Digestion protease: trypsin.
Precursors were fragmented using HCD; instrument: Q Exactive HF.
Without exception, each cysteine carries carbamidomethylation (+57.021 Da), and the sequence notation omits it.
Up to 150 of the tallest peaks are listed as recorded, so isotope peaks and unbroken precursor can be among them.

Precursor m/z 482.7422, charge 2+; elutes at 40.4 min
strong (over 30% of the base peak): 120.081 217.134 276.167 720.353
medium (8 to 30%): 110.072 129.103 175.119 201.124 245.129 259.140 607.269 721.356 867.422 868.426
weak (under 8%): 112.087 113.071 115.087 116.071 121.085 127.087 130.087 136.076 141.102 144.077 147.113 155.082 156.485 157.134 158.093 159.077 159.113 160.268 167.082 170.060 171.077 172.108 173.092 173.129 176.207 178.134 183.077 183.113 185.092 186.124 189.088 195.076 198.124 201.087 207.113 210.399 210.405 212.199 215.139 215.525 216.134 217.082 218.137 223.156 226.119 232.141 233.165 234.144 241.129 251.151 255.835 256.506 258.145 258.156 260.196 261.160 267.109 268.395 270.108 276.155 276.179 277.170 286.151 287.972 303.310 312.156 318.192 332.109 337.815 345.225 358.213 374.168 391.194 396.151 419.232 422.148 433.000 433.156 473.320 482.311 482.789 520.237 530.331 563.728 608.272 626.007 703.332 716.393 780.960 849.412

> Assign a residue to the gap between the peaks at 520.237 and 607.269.
Gap 87.032: serine (S), residue mass 87.032.

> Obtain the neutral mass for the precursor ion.
A neutral mass of 963.470 Da follows from (m/z − 1.00728) × 2.

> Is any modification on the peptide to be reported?
No, none.

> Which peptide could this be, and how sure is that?
PFLSEDTR
Probability correct: 0.99

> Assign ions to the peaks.
112.087 imm(R-NH3); 120.081 imm(F); 121.085 imm(F) M+1; 158.093 y1-NH3; 173.129 int LS-CO; 175.119 y1; 183.113 int LS-H2O; 189.088 int SE-CO; 201.124 int LS; 217.082 int SE; 217.134 a2; 218.137 a2 M+1; 233.165 int FL-CO; 245.129 b2; 258.156 y2-H2O; 259.140 y2-NH3; 261.160 int FL; 276.167 y2; 277.170 y2 M+1; 332.109 int SED; 358.213 b3; 374.168 y3-NH3; 391.194 y3; 433.156 int SEDT; 520.237 y4; 607.269 y5; 608.272 y5 M+1; 703.332 y6-NH3; 720.353 y6; 721.356 y6 M+1; 849.412 y7-H2O; 867.422 y7; 868.426 y7 M+1

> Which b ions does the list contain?
b2 and b3.

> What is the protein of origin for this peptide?
SEC14-like protein 2 (Sec14l2, Q99J08), residues 207 to 214; the same sequence is also encoded elsewhere (other genes: 1).

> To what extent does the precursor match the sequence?
Referenced to the computed m/z of 482.7404, the error is +3.8 ppm.